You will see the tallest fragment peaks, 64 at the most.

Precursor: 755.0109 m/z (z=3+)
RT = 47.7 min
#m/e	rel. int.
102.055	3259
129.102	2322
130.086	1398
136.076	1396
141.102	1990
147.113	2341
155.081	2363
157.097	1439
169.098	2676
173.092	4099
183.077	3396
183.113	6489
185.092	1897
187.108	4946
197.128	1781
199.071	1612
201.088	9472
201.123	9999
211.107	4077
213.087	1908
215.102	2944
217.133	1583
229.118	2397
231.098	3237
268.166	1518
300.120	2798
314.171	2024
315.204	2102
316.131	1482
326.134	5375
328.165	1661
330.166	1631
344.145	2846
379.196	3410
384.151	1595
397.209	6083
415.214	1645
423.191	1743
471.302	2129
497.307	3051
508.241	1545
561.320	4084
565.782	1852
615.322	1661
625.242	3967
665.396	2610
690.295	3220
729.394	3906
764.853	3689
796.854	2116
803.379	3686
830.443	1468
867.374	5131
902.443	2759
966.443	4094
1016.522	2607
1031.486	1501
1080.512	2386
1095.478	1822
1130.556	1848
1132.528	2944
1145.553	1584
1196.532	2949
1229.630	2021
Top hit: EVDVLDGPNDEGEM(ox)FERPAK
Estimated confidence: high
Close rivals: none
Chemical formula: C95H147N25O37S
Monoisotopic mass: 2262.0110 Da
Backbone bonds with an ion: 7 of 19
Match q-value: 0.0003
From protein: Cytochrome c domain-containing protein (PTTT1_LOCUS52094, A0A8J9SJG0)
Location: 90-109
Observed mass: 2262.011 Da
Peaks accounted for: 102.055 a_1, 129.102 y_1-H2O, 130.086 y_1-NH3, 147.113 y_1, 201.123 a_2, 211.107 b_2-H2O, 229.118 b_2, 314.171 internal-VDV, 315.204 y_3, 326.134 b_3-H2O, 344.145 b_3, 384.151 internal-DGPN, 471.302 y_4, 764.853 y_14-CH4SO 2+, 796.854 y_14 2+, 1080.512 y_9, 1145.553 y_10-CH4SO

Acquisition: The sample was obtained from Phaeodactylum tricornutum. Conditions of this sample: strain: Pt1 CCMP2561; material: cells; time: 7 days. For digestion, trypsin was used. Fragmentation: HCD; instrument: Q Exactive HF.